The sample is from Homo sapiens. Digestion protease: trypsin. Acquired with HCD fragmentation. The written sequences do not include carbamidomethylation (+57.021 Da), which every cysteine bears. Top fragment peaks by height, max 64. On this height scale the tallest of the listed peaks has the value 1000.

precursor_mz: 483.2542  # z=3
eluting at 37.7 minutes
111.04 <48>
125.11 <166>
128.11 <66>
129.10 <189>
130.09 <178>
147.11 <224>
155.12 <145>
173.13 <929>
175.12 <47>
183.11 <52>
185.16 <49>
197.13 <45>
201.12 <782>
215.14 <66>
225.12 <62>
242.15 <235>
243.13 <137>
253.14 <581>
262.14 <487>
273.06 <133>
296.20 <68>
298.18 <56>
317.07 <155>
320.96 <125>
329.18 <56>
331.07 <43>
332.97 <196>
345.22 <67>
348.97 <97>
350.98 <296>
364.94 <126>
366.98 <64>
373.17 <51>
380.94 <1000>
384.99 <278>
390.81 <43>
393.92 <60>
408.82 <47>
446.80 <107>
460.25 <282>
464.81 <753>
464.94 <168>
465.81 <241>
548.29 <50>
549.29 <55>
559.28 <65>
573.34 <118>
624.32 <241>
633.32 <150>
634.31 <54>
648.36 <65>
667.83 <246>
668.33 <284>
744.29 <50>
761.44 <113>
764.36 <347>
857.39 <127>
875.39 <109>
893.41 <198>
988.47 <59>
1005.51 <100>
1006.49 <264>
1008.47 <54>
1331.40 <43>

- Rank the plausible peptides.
  LSIQLQ(deam)MNKEDK
Match confidence: high, 98%
Other possibilities: none close

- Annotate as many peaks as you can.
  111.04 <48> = none
125.11 <166> = none
128.11 <66> = none
129.10 <189> = y1-18
130.09 <178> = y1-17
147.11 <224> = y1
155.12 <145> = none
173.13 <929> = a2
175.12 <47> = none
183.11 <52> = b2-18
185.16 <49> = none
197.13 <45> = none
201.12 <782> = b2
215.14 <66> = none
225.12 <62> = none
242.15 <235> = none
243.13 <137> = none
253.14 <581> = none
262.14 <487> = y2
273.06 <133> = none
296.20 <68> = b3-18
298.18 <56> = none
317.07 <155> = none
320.96 <125> = none
329.18 <56> = internal SIQ
331.07 <43> = none
332.97 <196> = none
345.22 <67> = none
348.97 <97> = none
350.98 <296> = none
364.94 <126> = none
366.98 <64> = none
373.17 <51> = y3-18
380.94 <1000> = none
384.99 <278> = none
390.81 <43> = none
393.92 <60> = none
408.82 <47> = none
446.80 <107> = none
460.25 <282> = none
464.81 <753> = none
464.94 <168> = none
465.81 <241> = none
548.29 <50> = none
549.29 <55> = none
559.28 <65> = none
573.34 <118> = none
624.32 <241> = y10^2
633.32 <150> = y5
634.31 <54> = none
648.36 <65> = none
667.83 <246> = y11^2
668.33 <284> = y11^2 M+1
744.29 <50> = none
761.44 <113> = none
764.36 <347> = y6
857.39 <127> = none
875.39 <109> = y7-18
893.41 <198> = y7
988.47 <59> = none
1005.51 <100> = none
1006.49 <264> = y8
1008.47 <54> = none
1331.40 <43> = none

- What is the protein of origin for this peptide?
  Sentrin-specific protease 6 (SENP6, Q9GZR1), residues 517 to 528.

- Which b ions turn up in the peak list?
  b2.